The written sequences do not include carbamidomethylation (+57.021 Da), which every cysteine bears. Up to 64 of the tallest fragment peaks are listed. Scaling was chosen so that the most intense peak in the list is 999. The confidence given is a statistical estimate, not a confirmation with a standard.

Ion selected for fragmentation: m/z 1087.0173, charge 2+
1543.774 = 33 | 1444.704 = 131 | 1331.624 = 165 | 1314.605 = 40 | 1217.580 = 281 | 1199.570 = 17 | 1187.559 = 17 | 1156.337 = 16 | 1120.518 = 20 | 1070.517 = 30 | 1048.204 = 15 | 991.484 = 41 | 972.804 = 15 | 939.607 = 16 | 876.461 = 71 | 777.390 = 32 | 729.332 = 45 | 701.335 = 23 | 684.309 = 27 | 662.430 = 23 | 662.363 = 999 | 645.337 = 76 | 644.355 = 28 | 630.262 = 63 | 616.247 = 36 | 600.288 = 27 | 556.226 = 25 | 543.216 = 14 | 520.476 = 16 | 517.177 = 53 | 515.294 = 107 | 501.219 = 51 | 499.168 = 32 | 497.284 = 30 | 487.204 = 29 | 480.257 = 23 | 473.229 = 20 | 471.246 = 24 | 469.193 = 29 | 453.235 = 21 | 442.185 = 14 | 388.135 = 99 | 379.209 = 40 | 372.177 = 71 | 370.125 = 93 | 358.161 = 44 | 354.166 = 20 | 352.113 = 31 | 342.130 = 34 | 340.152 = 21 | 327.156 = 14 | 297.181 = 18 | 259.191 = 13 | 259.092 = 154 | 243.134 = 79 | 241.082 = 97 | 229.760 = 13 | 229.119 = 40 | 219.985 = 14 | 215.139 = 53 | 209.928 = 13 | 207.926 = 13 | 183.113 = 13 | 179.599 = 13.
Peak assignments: 215.139: a2; 229.119: internal EV; 241.082: internal EE-H2O; 243.134: b2; 259.092: internal EE; 340.152: internal EEV-H2O; 342.130: internal PED; 354.166: b3-H2O; 358.161: internal EEV; 370.125: internal EEE-H2O; 372.177: b3; 379.209: y3; 388.135: internal EEE; 471.246: internal EEVI; 487.204: internal EEEV; 497.284: internal PSVGR; 501.219: b4; 517.177: internal EEEE; 556.226: internal PEDVD; 600.288: y11-H2O^2+; 630.262: b5; 644.355: y6-H2O; 645.337: y6-NH3; 662.363: y6; 701.335: a6; 729.332: b6; 777.390: y7; 876.461: y8; 991.484: y9; 1120.518: y10; 1199.570: y11-H2O; 1217.580: y11; 1314.605: y12-NH3; 1331.624: y12; 1444.704: y13; 1543.774: y14
Putative peptide: LEEEEVINPEDVDPSVGRF, 99%
Mods: none | Source protein: FHA domain-containing protein (sut-6, O61817) | Residues: 180-198 | Precursor neutral mass: 2172.020 Da | Stretches of unproven order: L1-E2, P14-V16, G17-F19

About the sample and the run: Material from Caenorhabditis elegans was analysed. Digestion was done with chymotrypsin.